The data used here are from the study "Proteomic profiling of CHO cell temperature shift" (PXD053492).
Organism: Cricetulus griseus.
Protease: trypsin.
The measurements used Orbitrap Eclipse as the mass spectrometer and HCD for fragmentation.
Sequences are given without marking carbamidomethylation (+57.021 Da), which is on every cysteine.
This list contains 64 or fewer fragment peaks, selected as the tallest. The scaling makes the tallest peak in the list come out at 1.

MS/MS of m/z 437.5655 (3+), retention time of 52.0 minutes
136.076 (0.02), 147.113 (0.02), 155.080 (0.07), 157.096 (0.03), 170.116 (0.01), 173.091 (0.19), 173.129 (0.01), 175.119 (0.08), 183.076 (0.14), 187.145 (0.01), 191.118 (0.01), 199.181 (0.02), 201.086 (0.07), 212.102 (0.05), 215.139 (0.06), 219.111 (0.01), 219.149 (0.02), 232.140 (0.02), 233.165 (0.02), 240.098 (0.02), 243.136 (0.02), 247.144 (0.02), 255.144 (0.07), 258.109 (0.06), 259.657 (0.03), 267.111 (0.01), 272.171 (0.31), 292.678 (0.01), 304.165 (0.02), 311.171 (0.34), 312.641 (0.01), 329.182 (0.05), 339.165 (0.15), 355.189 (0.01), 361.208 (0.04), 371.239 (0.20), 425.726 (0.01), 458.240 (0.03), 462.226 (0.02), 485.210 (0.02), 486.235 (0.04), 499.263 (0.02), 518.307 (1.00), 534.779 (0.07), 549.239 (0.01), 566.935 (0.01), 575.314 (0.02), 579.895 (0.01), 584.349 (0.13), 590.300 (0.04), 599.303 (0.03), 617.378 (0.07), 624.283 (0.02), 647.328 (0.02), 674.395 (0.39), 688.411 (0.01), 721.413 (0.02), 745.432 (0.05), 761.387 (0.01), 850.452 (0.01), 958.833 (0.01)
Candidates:
  LEAFEHPNVVR (90%)
PTMs: none | Chemical formula: C59H91N17O17 | Theoretical neutral mass: 1309.6779 Da | Mass error: -2.4 ppm | Explained intensity: 13% | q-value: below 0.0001 | Neutral mass: 1309.675 Da | Stretches of unproven order: P7-V10
Peak annotations:
| m/z | ion |
|---|---|
| 175.119 | y1 |
| 215.139 | a2 |
| 243.136 | b2 |
| 292.678 | y5 2+ |
| 361.208 | y6 2+ |
| 425.726 | y7 2+ |
| 499.263 | y8 2+ |
| 534.779 | y9 2+ |
| 584.349 | y5 |
| 590.300 | y10-H2O 2+ |
| 599.303 | y10 2+ |
| 721.413 | y6 |
| 850.452 | y7 |
Probable second peptide in the scan: EAGVFVPR (2+), giving b2 201.086, b3 258.109, y2 272.171, y3 371.239, y4 518.307, y5 617.378, y6 674.395, y7 745.432